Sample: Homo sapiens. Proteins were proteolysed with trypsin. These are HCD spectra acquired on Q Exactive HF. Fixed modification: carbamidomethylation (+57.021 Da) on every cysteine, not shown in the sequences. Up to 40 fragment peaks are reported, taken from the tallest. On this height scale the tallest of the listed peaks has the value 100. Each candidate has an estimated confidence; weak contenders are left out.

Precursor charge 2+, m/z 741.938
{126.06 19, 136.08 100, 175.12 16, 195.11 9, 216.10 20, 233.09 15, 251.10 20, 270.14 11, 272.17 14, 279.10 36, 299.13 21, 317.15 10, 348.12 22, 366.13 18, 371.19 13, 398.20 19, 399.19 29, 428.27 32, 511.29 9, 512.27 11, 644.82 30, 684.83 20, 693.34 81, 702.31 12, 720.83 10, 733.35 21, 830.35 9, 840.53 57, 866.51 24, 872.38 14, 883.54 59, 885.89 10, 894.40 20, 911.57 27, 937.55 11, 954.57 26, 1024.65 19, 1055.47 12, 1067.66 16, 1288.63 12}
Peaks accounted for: y1 at 175.12, b2 at 216.10, b3-H2O at 299.13, b3 at 317.15, b4-H2O at 398.20, b4-NH3 at 399.19, b5-H2O at 511.29, b5-NH3 at 512.27, y7-NH3 at 866.51, y7 at 883.54, y8-NH3 at 937.55, y8 at 954.57, y9 at 1067.66
Ranked matches:
1. QSTVLAPVIDLK[Carbamyl]R (0.85)
Theoretical neutral mass: 1481.8566 Da
Explained intensity: 29%
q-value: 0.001
From protein: Splicing factor 45 (RBM17, Q96I25)
Protein positions: 47-59
Precursor neutral mass: 1481.861 Da